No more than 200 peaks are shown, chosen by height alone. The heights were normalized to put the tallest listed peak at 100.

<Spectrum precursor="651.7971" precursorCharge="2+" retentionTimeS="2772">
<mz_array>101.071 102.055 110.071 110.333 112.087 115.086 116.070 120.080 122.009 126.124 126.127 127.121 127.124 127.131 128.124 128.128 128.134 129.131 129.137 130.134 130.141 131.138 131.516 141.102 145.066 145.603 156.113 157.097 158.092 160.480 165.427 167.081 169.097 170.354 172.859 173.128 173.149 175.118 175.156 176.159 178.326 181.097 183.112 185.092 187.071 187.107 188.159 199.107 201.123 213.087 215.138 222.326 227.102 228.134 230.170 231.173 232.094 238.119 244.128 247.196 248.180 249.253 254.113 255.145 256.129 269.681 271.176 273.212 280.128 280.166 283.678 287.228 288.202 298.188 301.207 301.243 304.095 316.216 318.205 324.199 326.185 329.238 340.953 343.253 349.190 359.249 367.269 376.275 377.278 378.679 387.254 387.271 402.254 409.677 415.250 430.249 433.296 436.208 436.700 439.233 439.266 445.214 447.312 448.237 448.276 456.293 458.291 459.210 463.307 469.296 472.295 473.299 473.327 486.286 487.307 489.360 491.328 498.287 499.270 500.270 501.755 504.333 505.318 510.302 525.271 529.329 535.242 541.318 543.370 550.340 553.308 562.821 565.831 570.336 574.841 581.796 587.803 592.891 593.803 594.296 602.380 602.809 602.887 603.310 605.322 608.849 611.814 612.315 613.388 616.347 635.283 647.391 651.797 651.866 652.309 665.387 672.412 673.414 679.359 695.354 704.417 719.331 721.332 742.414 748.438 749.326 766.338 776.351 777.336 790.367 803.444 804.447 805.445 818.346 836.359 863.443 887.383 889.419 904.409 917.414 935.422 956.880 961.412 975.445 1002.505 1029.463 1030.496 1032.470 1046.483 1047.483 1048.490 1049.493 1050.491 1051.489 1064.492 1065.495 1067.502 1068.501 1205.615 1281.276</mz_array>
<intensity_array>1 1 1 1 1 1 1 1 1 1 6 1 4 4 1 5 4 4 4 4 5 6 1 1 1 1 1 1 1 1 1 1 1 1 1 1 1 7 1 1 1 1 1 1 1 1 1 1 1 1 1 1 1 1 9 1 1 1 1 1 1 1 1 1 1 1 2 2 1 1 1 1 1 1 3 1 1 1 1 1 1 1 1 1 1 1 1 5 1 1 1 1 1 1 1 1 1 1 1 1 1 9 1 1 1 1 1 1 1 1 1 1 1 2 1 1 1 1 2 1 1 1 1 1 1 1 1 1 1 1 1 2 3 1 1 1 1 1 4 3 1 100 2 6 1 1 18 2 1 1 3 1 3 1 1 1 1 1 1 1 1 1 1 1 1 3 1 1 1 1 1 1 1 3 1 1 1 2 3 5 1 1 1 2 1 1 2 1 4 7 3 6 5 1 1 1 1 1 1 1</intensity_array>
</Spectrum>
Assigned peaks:
  175.118 y1 +R
  288.202 y2 +I
  387.271 y3 +V
  301.207 b1 +(+229.16)-A
  415.250 b2 +N
  486.286 b3 +A
  635.283 b4 +C(+45.99)
  749.326 b5 +N
  158.092 y1-NH3
  271.176 y2-NH3
  456.293 y4-H3PO4
  570.336 y5-H3PO4
  719.331 y6-H3PO4
  790.367 y7-H3PO4
  904.409 y8-H3PO4
  818.346 b6-H3PO4
  917.414 b7-H3PO4
  1030.496 b8-H3PO4
  273.212 a1
  387.254 a2
  458.291 a3
  721.332 a5
  602.809 precursor-H3PO4^2
  651.797 precursor^2
  112.087 imm(R-NH3)
  230.170 cleaved tag
  126.124 reporter ion
  126.127 reporter ion
  127.121 reporter ion
  127.124 reporter ion
  127.131 reporter ion
  128.124 reporter ion
  128.128 reporter ion
  128.134 reporter ion
  129.131 reporter ion
  129.137 reporter ion
  130.134 reporter ion
  130.141 reporter ion
  131.138 reporter ion
  231.173 cleaved tag iso1
  603.310 precursor-H3PO4^2 iso1
Best hit: (+229.16)-ANAC(+45.99)NS(+79.97)VIR, confident, 99%
Mods: a TMT 6/10/11-plex tag on the N-terminus, methylthio (MMTS) blocking on C4 and phosphorylation on S6
Mass error: -2.1 ppm
Matched intensity: 58%
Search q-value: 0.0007
Protein match: Sarcoplasmic/endoplasmic reticulum calcium ATPase 1 (Atp2a1, Q8R429)
Measured neutral mass: 1301.580 Da

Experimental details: The biological source of the sample is Mus musculus. The sample: strain: C57BL/6J; material: quadriceps muscle; extract: TiO2 phosphopeptide enrichment (acetyl-lysine flow-through); sex: female; mixed groups: young, aged, aged + Corylin, pooled reference. Protein digestion was performed with trypsin. Analysis was carried out on Orbitrap Fusion Lumos.